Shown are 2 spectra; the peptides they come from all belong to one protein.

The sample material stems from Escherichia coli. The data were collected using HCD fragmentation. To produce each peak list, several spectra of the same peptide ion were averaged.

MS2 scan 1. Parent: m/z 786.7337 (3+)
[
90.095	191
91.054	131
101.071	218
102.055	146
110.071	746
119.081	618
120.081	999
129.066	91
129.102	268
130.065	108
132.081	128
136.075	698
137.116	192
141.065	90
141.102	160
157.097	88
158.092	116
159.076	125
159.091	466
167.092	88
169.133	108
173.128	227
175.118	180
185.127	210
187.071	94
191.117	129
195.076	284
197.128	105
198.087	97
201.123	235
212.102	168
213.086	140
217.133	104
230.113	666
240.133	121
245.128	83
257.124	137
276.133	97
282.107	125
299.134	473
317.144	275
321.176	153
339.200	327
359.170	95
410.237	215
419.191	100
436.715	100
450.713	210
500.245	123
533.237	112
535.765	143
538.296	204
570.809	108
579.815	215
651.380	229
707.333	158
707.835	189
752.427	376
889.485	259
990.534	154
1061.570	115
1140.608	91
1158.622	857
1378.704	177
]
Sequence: TQSLFANAFGYPATHTIQAPGR[+10.0083] 99%
Annotated peaks:
m/z 185.127: y1 +R[+10.0083]
m/z 339.200: y3 +PG
m/z 410.237: y4 +A
m/z 538.296: y5 +Q
m/z 651.380: y6 +I
m/z 752.427: y7 +T
m/z 889.485: y8 +H
m/z 990.534: y9 +T
m/z 1061.570: y10 +A
m/z 1158.622: y11 +P
m/z 579.815: y11++
m/z 1378.704: y13 +GY
m/z 230.113: b2 +TQ
m/z 317.144: b3 +S
m/z 1140.608: y11-H2O
m/z 570.809: y11-H2O++
m/z 212.102: b2-H2O
m/z 213.086: b2-NH3
m/z 299.134: b3-H2O
m/z 173.128: int. SL-CO
m/z 201.123: int. SL
m/z 257.124: int. ANA
m/z 276.133: int. AFG
m/z 101.071: immonium Q
m/z 110.071: immonium H
m/z 120.081: immonium F
m/z 136.075: immonium Y

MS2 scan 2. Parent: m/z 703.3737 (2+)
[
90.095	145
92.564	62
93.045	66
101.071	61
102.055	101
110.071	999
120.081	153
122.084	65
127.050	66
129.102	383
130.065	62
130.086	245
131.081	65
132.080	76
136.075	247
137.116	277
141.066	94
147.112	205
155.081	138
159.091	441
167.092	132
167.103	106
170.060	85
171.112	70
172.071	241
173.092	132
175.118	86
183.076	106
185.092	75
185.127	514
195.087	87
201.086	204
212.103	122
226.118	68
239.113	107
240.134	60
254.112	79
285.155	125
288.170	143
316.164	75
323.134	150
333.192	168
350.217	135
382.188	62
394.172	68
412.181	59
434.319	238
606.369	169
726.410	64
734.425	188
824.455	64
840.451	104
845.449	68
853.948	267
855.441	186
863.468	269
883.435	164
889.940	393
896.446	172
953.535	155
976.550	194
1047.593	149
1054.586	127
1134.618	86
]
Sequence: EAASALEQGDLK[+8.0142]R[+10.0083] 99%
Annotated peaks:
m/z 185.127: y1 +R[+10.0083]
m/z 434.319: y3 +LK[+8.0142]
m/z 606.369: y5 +GD
m/z 734.425: y6 +Q
m/z 863.468: y7 +E
m/z 976.550: y8 +L
m/z 1047.593: y9 +A
m/z 1134.618: y10 +S
m/z 201.086: b2 +EA
m/z 183.076: b2-H2O
m/z 254.112: b3-H2O
m/z 412.181: b5-H2O
m/z 102.055: a1
m/z 173.092: a2
m/z 101.071: immonium Q

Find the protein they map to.
Galactokinase (galK, P0A6T3).

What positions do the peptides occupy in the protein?
TQSLFANAFGYPATHTIQAPGR (7-28), EAASALEQGDLKR (277-289).

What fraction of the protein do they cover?
35 of 382 amino acid residues (9%).